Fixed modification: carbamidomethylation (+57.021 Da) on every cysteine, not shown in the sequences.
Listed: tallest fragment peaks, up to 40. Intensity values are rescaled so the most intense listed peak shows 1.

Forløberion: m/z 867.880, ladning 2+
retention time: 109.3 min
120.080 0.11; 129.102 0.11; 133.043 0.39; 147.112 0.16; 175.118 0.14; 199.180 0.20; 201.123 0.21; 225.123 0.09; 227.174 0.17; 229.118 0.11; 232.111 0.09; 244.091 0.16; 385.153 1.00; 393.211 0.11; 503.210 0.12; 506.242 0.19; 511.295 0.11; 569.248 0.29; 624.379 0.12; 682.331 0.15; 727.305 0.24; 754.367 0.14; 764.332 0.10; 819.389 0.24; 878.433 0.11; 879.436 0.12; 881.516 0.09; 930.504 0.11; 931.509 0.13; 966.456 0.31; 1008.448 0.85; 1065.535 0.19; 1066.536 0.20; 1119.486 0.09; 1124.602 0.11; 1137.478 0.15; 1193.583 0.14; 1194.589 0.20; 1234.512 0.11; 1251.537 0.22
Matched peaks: 385.15 = b3 | 1008.45 = y8 | 133.04 = Imm-C(cam) | 569.25 = y9^2 | 727.31 = b6 | 1251.54 = y10 | 506.24 = y4 | 147.11 = y1 | 244.09 = int. NE | 503.21 = int. EPFE | 120.08 = Imm-F | 1234.51 = y10-NH3 | 129.10 = y1-H2O | 764.33 = y6 | 1119.49 = y9-H2O | 225.12 = b2
Assignment: (pyro)-QLCVNEPFEETEEK - 0.99
Mods: cyclisation to pyroglutamate on the N-terminus; Elemental formula: C74H111N17O29S; Monoisotopic mass: 1733.7454 Da; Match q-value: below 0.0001; Neutral mass: 1733.745 Da; Order not shown by the fragments: Q1-L2, P7-F8, T11-E13
Another precursor seems to contribute: LLANQQVFHISCFR, 2+, precursor 866.95. Ions: 175.12 = y1 | 227.17 = b2 | 682.33 = y5 | 819.39 = y6 | 966.46 = y7 | 1193.58 = y9

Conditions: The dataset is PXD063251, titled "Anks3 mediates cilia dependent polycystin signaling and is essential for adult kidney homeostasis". The sample analysed here came from Mus musculus. The study asks how Anks3 mediates cilia-dependent polycystin signaling in the kidney. Anks3 was immunoprecipitated from primary kidney cell cultures of an inducible Pkd1 conditional mouse line, with (Pkd1 knockout) or without (wild type) in vitro doxycycline induction, three mice each. The Anks3 interactors and phosphorylation changes were compared by label-free proteomics. The sample: strain: Pkd1 flox/flox; Pax8rtTA; TetOCre; material: primary kidney cell culture; extract: anti-Anks3 immunoprecipitate, 75 kDa gel band. The peptides come from proteins digested with trypsin. Mass spectrometer used: Q Exactive Plus.